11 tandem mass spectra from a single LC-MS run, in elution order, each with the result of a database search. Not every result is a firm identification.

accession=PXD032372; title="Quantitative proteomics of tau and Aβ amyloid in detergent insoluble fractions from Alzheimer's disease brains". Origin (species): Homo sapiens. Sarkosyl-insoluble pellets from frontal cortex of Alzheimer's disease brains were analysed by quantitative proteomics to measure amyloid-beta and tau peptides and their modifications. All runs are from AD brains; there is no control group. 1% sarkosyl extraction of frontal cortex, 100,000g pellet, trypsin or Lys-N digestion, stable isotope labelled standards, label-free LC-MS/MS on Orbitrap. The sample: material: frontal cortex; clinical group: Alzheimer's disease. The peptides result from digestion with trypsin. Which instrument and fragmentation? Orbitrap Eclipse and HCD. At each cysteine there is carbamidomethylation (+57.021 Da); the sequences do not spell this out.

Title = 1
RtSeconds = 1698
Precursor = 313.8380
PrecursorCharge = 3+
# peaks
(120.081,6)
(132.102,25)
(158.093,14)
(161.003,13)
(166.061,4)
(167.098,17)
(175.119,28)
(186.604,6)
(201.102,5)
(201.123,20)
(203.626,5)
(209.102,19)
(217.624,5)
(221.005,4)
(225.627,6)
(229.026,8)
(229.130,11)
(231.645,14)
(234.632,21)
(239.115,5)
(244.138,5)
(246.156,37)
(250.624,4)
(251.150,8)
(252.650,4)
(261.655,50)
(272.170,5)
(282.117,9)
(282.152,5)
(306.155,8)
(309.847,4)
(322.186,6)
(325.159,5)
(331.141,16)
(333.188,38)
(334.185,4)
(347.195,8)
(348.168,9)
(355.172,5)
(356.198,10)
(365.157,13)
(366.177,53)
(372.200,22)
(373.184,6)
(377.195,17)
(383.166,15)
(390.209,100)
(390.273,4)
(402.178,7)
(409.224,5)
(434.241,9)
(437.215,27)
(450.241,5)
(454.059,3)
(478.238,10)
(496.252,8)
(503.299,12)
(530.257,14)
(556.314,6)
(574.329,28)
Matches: {"GGPGPAVASAR": "95%"}
Peak assignments: 175.119: y1+ | 246.156: y2+ | 333.188: y3+ | 167.098: y3++ | 503.299: y5+ | 574.329: y6+ | 366.177: b5+ | 437.215: b6+ | 158.093: y1-NH3+ | 229.130: y2-NH3+ | 348.168: b5-H2O+

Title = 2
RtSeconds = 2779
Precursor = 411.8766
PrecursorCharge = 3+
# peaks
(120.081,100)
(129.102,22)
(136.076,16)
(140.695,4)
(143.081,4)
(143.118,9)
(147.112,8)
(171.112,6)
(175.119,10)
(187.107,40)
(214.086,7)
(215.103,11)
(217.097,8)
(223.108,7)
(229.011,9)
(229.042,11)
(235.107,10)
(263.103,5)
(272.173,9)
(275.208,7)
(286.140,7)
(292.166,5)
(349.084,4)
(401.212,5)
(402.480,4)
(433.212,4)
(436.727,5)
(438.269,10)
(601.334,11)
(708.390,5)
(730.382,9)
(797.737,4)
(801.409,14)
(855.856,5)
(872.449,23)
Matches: {"FDVAAEYYKK": "99%"}
Peak assignments: 147.112: y1+ | 275.208: y2+ | 438.269: y3+ | 601.334: y4+ | 730.382: y5+ | 801.409: y6+ | 401.212: y6++ | 872.449: y7+ | 436.727: y7++ | 263.103: b2+ | 433.212: b4+ | 129.102: y1-H2O+ | 235.107: a2+ | 143.081: int AA | 143.118: int VA-CO | 171.112: int VA | 187.107: int DV-CO | 215.103: int DV | 286.140: int DVA | 292.166: int YK | 120.081: Imm-F | 136.076: Imm-Y

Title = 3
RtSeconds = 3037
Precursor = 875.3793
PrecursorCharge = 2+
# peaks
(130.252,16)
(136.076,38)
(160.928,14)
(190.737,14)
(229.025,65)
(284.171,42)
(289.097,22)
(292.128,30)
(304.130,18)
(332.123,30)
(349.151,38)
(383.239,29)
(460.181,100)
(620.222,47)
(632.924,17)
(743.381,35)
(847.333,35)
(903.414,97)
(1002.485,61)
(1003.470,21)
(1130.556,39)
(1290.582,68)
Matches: {"[-17.0265]-QGYQCQVCTCVVHK": "99%"}
Peak assignments: 284.171: y2+ | 383.239: y3+ | 743.381: y6+ | 903.414: y7+ | 1002.485: y8+ | 1290.582: y10+ | 332.123: b3+ | 460.181: b4+ | 847.333: b7+ | 304.130: a3+ | 289.097: int QC | 292.128: int YQ | 349.151: int GYQ | 136.076: Imm-Y

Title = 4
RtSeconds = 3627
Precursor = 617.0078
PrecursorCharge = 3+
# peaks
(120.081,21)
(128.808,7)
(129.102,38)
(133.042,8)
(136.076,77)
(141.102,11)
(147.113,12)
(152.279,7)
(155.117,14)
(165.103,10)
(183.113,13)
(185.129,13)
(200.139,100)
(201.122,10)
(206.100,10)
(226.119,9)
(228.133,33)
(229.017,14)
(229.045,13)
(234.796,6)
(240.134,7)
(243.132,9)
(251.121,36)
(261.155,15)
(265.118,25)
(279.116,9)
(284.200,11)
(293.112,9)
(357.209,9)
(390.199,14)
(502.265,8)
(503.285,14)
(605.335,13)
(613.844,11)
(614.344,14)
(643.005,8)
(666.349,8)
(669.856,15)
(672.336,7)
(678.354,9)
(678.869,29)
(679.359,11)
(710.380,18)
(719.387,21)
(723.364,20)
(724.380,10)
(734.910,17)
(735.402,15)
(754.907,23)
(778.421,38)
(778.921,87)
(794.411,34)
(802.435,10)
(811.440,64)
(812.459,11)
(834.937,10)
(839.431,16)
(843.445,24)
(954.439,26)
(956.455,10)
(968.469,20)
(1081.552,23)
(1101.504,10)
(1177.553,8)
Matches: {"NILAVEKLEESSFNKK": "99%"}
Peak assignments: 147.113: y1+ | 710.380: y6+ | 839.431: y7+ | 968.469: y8+ | 1081.552: y9+ | 605.335: y10++ | 669.856: y11++ | 719.387: y12++ | 754.907: y13++ | 811.440: y14++ | 228.133: b2+ | 613.844: b11++ | 129.102: y1-H2O+ | 802.435: y14-H2O++ | 843.445: b15-NH3++ | 200.139: a2+ | 284.200: int LAV | 120.081: Imm-F | 614.344: b11++ isotope

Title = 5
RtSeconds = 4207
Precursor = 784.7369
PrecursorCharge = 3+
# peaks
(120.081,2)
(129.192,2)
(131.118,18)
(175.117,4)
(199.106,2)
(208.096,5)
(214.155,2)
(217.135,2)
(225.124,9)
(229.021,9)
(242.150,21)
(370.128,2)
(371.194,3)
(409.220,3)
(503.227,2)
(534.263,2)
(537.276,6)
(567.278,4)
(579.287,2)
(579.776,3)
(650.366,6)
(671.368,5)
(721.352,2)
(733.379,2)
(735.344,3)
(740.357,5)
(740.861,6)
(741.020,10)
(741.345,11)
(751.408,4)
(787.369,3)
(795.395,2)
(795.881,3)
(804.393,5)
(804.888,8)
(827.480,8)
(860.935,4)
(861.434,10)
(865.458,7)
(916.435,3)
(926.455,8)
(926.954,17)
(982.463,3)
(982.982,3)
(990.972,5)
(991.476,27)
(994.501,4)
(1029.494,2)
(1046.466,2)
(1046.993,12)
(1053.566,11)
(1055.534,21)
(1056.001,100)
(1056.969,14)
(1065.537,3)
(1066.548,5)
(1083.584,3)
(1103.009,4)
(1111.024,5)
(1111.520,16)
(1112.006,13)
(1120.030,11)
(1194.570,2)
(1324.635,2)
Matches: {"TPDGPVPGPGPQGAAPEPLGASVQR": "90%"}
Peak assignments: 175.117: y1+ | 827.480: y8+ | 1053.566: y10+ | 199.106: b2+ | 567.278: b6+ | 721.352: b8+
Probably mixed in: LQEEMLQREEAENTLQSFR/3 at m/z 784.38, with 242.150: b2+ | 371.194: b3+ | 409.220: y3+ | 537.276: y4+ | 650.366: y5+ | 751.408: y6+ | 865.458: y7+ | 994.501: y8+ | 1065.537: y9+ | 1194.570: y10+

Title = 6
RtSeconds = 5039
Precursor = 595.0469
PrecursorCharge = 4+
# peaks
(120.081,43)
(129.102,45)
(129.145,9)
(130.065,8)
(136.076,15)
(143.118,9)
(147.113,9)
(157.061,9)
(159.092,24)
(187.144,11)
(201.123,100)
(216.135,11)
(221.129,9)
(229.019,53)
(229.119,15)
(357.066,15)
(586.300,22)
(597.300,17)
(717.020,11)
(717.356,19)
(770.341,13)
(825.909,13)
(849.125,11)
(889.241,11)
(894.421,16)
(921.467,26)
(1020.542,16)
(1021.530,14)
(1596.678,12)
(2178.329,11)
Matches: {"DLTFLHEGNDSKVDGLVNFEK": "90%"}
Peak assignments: 147.113: y1+ | 921.467: y8+ | 1020.542: y9+ | 825.909: y15++ | 894.421: y16++ | 717.020: y19+++ | 229.119: b2+ | 129.102: y1-H2O+ | 201.123: a2+ | 216.135: int SK | 120.081: Imm-F | 717.356: y19+++ isotope

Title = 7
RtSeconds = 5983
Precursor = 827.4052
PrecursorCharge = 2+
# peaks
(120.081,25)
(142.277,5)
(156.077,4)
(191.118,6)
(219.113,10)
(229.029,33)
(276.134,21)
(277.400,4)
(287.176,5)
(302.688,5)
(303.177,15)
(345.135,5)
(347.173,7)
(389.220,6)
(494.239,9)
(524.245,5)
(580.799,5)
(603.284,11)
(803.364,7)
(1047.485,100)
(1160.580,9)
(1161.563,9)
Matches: {"FAFQLPFAEGAGDGAR": "90%"}
Peak assignments: 303.177: y3+ | 603.284: y7+ | 803.364: y9+ | 1047.485: y11+ | 524.245: y11++ | 219.113: b2+ | 494.239: b4+ | 1161.563: b11-H2O+ | 191.118: a2+ | 276.134: int FQ | 347.173: int AFQ | 389.220: int FQL | 120.081: Imm-F

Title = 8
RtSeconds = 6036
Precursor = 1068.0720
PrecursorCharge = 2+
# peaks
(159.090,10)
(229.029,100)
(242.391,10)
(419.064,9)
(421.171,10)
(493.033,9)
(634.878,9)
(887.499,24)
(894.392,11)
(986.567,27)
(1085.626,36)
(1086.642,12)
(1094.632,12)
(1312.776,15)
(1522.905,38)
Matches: {"SYSTSSPINIVVSSAGLSPIR": "90%"}
Peak assignments: 887.499: y9+ | 986.567: y10+ | 1085.626: y11+ | 1312.776: y13+ | 1522.905: y15+ | 421.171: b4-H2O+

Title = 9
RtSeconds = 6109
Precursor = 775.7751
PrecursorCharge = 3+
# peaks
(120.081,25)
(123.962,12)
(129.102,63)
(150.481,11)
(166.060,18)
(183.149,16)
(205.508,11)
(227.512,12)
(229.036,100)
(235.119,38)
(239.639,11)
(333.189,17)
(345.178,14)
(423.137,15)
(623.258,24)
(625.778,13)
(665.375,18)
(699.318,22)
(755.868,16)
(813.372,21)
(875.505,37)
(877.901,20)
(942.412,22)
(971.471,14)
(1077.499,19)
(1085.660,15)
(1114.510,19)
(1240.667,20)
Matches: {"DALSQPHPALPLPLPLPPQPAR": "60%"}
Peak assignments: 665.375: y6+ | 333.189: y6++ | 875.505: y8+ | 1085.660: y10+ | 1240.667: b12+

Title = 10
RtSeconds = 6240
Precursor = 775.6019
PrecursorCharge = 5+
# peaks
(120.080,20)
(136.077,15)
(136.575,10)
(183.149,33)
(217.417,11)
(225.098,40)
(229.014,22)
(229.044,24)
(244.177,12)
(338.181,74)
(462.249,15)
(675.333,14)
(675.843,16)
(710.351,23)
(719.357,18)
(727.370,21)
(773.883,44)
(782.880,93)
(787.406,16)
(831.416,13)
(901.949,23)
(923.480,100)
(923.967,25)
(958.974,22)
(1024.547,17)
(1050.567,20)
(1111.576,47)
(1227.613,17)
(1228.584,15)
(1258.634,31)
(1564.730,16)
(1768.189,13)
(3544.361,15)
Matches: {"SHIPEQLMHIYSQPIAILQTSDLFSTPEQLHTAK": "90%"}
Peak assignments: 923.480: y8+ | 462.249: y8++ | 1024.547: y9+ | 1111.576: y10+ | 1258.634: y11+ | 787.406: y14++ | 901.949: y16++ | 1050.567: y19++ | 225.098: b2+ | 338.181: b3+ | 675.333: b11++ | 1564.730: b13+ | 782.880: b13++ | 831.416: b14++ | 710.351: b12-NH3++ | 773.883: b13-H2O++ | 120.080: Imm-F | 136.077: Imm-Y

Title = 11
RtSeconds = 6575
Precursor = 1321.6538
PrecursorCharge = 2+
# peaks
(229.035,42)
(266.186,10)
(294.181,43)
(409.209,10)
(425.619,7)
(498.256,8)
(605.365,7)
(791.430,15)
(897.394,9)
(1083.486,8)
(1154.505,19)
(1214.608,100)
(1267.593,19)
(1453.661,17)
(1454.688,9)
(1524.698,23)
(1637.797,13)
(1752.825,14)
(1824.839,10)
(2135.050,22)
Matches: {"DVPPVPTLADIAWIAADEEETYAR": "90%"}
Peak assignments: 897.394: y7+ | 1154.505: y10+ | 1267.593: y11+ | 1453.661: y12+ | 1524.698: y13+ | 1637.797: y14+ | 1752.825: y15+ | 2135.050: y19+ | 1214.608: y22++ | 409.209: b4+ | 294.181: int VPP | 498.256: int PTLAD | 605.365: int PPVPTL